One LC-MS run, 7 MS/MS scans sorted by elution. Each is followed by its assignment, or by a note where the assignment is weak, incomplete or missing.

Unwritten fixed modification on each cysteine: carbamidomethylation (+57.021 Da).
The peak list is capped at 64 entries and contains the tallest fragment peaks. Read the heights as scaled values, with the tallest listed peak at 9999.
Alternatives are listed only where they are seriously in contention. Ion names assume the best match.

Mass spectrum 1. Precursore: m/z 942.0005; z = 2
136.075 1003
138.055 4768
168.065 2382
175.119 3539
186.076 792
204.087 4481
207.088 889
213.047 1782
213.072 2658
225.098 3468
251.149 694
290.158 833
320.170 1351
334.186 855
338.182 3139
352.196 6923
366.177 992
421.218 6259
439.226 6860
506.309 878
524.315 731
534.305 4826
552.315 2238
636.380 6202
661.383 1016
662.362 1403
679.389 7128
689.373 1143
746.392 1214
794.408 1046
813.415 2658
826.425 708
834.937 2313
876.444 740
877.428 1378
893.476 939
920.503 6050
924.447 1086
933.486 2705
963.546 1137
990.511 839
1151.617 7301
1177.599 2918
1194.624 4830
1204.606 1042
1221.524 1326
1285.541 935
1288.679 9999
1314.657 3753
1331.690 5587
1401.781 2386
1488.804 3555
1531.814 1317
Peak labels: 136.075 (imm. Y); 175.119 (y1); 207.088 (int. HS-H2O); 225.098 (int. HS); 251.149 (int. LH); 320.170 (y2-H2O); 334.186 (b3-H2O); 338.182 (y2); 352.196 (b3); 421.218 (b4-H2O); 439.226 (b4); 524.315 (a5); 534.305 (b5-H2O); 552.315 (b5); 662.362 (y5-NH3); 679.389 (y5); 689.373 (b6); 746.392 (b7); 794.408 (y6); 826.425 (y14-NH3²⁺); 834.937 (y14²⁺); 876.444 (y7-NH3); 877.428 (b8); 893.476 (y7); 933.486 (parent-NH3²⁺); 990.511 (b9); 1177.599 (y10-NH3); 1194.624 (y10); 1204.606 (b11); 1314.657 (y11-NH3); 1331.690 (y11); 1531.814 (y13)
Hits:
- TLHSIHGMIVDGLK[+43.0058]YR (fair, 80%)
Measured neutral mass: 1881.986 Da

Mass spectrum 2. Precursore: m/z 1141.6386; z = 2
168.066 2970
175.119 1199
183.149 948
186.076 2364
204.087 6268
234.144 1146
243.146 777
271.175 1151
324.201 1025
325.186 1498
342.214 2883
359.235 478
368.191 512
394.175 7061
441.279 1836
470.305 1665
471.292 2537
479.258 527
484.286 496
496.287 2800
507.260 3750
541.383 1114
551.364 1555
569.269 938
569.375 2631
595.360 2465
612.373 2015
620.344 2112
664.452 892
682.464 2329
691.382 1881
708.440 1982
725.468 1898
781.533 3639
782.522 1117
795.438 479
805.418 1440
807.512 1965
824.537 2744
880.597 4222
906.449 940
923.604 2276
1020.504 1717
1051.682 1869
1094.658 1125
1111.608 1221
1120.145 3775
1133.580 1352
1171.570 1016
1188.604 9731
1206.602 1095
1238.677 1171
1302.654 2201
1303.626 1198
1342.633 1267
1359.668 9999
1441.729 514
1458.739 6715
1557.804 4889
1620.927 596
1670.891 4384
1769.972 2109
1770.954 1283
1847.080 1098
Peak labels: 234.144 (y2); 243.146 (b2); 271.175 (int. VK[+43.0058]); 324.201 (b3-H2O); 325.186 (b3-NH3); 342.214 (b3); 368.191 (int. VGNP); 394.175 (y3); 484.286 (int. NVK[+43.0058]V); 496.287 (b4-NH3); 507.260 (y4); 569.269 (int. PANTNA); 595.360 (b5-NH3); 620.344 (y5); 691.382 (y6); 708.440 (b6-NH3); 725.468 (b6); 805.418 (y7); 807.512 (b7-NH3); 824.537 (b7); 923.604 (b8); 1020.504 (y9); 1094.658 (b10); 1171.570 (y11-NH3); 1188.604 (y11); 1302.654 (y12); 1342.633 (y13-NH3); 1359.668 (y13); 1458.739 (y14); 1557.804 (y15); 1670.891 (y16); 1769.972 (y17)
Hits:
- KNVK[+43.0058]VIVVGNPANTNALICSK (good, 90%)
Monoisotopic mass: 2281.2576 Da | Matched intensity: 61% | Cleavages seen: 16 of 20 | Measured neutral mass: 2281.263 Da

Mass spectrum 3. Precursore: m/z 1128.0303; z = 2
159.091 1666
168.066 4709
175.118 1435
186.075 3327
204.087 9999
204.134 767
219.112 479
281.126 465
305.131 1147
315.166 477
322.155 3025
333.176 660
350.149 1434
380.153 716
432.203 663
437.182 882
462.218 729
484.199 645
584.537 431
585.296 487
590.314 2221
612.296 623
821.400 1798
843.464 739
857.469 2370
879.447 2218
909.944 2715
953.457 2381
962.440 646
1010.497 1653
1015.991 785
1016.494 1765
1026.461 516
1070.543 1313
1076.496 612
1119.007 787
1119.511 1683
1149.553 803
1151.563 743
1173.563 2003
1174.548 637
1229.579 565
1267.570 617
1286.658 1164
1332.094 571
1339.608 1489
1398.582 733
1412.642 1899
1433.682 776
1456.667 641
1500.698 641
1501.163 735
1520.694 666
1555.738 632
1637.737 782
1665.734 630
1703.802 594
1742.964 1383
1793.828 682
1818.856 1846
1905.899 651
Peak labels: none
Hits: no reliable match
Measured neutral mass: 2254.046 Da

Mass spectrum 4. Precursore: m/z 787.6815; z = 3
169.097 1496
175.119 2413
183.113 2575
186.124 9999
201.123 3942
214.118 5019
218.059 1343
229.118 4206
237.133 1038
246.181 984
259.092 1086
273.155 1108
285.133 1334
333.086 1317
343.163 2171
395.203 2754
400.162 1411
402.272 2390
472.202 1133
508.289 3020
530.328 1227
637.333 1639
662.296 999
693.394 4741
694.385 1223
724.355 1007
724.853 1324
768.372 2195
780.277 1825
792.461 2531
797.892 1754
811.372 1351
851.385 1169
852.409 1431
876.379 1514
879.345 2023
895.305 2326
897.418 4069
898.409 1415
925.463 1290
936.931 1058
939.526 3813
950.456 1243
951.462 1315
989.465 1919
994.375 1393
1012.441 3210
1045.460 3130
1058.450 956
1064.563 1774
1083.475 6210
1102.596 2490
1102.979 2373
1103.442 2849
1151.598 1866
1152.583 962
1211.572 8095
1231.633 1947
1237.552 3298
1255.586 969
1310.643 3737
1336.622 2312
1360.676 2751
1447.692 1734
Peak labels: none
Hits: none found
Measured neutral mass: 2360.023 Da

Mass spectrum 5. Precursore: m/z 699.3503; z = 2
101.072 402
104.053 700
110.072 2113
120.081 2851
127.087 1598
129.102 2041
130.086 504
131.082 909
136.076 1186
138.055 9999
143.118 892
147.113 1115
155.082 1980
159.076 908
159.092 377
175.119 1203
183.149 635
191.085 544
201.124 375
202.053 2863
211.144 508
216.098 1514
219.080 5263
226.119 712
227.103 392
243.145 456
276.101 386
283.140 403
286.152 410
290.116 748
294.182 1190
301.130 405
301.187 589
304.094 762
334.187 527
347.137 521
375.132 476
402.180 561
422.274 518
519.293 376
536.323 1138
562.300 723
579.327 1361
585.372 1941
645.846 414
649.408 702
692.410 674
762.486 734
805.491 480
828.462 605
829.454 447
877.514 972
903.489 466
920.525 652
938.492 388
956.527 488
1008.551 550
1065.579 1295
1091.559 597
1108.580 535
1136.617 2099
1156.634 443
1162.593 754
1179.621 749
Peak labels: 104.053 (imm. M); 120.081 (imm. F); 129.102 (y1-H2O); 130.086 (y1-NH3); 147.113 (y1); 155.082 (b2-CH4SO); 191.085 (a2); 219.080 (b2); 226.119 (b3-CH4SO); 276.101 (int. M[+15.9949]AG); 283.140 (b4-CH4SO); 290.116 (b3); 294.182 (y2); 304.094 (int. GMD); 347.137 (b4); 375.132 (int. AGMD); 562.300 (y4-NH3); 579.327 (y4); 692.410 (y5); 805.491 (y6); 903.489 (y7-NH3); 920.525 (y7); 1091.559 (y9-NH3); 1108.580 (y9); 1162.593 (y10-NH3); 1179.621 (y10)
Hits:
- AM[+15.9949]AGMDLINK[+43.0058]FK (fair, 75%)
Measured neutral mass: 1396.686 Da

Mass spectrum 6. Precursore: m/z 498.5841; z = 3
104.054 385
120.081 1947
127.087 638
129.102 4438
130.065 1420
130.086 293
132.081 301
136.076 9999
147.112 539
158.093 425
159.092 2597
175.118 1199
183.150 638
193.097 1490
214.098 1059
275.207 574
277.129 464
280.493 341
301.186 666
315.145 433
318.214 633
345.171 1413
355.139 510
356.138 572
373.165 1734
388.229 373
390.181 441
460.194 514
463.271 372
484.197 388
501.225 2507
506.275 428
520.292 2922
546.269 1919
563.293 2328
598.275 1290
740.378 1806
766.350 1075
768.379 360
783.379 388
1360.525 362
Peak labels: 104.054 (imm. M); 129.102 (y1-H2O); 130.086 (y1-NH3); 136.076 (imm. Y); 147.112 (y1); 159.092 (imm. W); 301.186 (y2-NH3); 315.145 (int. WQ); 318.214 (y2); 345.171 (a2); 373.165 (b2); 484.197 (b3-NH3); 501.225 (b3); 506.275 (y4); 546.269 (y5-NH3); 563.293 (y5); 598.275 (b4); 766.350 (y7-NH3); 768.379 (b6); 783.379 (y7)
Hits:
- WWQPLGYGGMK[+43.0058]K (good, 90%)
Monoisotopic mass: 1492.7285 Da | Matched intensity: 65% | Cleavages seen: 9 of 11 | From protein: Reelin (DPMN_131701, A0A9D4FR46) | Measured neutral mass: 1492.730 Da

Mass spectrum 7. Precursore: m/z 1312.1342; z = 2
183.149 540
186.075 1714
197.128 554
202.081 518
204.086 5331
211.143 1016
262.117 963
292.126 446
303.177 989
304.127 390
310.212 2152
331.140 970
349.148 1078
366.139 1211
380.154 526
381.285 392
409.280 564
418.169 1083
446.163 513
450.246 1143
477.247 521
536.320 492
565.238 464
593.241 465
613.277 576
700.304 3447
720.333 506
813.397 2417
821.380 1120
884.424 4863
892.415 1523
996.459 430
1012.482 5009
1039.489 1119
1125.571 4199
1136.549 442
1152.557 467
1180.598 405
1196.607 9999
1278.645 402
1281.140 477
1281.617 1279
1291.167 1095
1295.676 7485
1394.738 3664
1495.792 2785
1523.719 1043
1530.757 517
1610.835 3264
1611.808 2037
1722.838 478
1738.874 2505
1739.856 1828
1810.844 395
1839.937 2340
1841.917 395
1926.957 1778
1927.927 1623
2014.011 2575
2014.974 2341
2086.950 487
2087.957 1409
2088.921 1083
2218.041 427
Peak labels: 202.081 (b2); 262.117 (int. FGG); 292.126 (int. SFG); 303.177 (y3); 331.140 (b3-H2O); 349.148 (b3); 446.163 (b5-NH3); 450.246 (y4); 593.241 (b6-NH3); 613.277 (y5); 700.304 (y6); 813.397 (y7); 884.424 (y8); 1012.482 (y9); 1125.571 (y10); 1196.607 (y11); 1278.645 (y12-NH3); 1295.676 (y12); 1394.738 (y13); 1495.792 (y14); 1610.835 (y15); 1738.874 (y16); 1739.856 (b17); 1810.844 (b18); 1839.937 (y17); 1926.957 (y18); 2014.011 (y19); 2218.041 (y21)
Hits:
- NSFGGFSSTQDTVVALQALSM[+31.9898]FGAR (good, 90%)
Monoisotopic mass: 2622.2384 Da | Matched intensity: 64% | Cleavages seen: 20 of 24 | From protein: Uncharacterized protein (DPMN_108189, A0A9D4QKP6) | Measured neutral mass: 2622.254 Da

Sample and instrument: The sample was taken from Dreissena polymorpha. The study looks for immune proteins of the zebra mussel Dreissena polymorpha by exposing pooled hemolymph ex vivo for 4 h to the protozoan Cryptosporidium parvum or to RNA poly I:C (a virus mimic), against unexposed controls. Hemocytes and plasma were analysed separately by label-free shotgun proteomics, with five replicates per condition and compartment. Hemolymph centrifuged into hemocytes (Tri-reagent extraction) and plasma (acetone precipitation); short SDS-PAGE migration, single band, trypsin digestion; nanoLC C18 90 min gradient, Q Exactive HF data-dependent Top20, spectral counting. Digested with trypsin. Instrument | Q Exactive HF.